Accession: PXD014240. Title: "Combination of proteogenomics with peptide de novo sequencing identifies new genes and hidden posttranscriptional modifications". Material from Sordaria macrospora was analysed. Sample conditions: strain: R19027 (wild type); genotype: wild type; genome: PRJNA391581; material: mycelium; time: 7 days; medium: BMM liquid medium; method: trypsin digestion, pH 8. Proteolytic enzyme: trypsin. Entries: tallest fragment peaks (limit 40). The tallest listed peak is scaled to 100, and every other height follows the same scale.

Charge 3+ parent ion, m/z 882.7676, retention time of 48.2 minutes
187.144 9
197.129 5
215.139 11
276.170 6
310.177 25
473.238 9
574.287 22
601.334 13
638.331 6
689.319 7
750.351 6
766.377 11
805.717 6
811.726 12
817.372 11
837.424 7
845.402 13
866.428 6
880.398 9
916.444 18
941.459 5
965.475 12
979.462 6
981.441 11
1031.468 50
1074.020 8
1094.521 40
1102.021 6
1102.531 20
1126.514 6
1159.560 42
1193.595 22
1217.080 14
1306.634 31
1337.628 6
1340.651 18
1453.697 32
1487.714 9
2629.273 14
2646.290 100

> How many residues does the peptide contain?
22 amino acid residues.

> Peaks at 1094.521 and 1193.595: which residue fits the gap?
Taking the difference yields 99.074, in agreement with valine (V), residue mass 99.068.

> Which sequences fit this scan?
#1 ITTQGHQAQEVFFKDVQDTYYK	99%

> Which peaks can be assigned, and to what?
a2 = 187.144, b2-H2O = 197.129, b2 = 215.139, internal FK = 276.170, y2 = 310.177, y3 = 473.238, y4 = 574.287, b6 = 638.331, y5 = 689.319, b7 = 766.377, y6 = 817.372, b8 = 837.424, y7 = 916.444, b9 = 965.475, y8 = 1031.468, b10 = 1094.521, y18++ = 1102.021, y9 = 1159.560, b11 = 1193.595, y10 = 1306.634, b12 = 1340.651, y11 = 1453.697, b13 = 1487.714, parent = 2646.290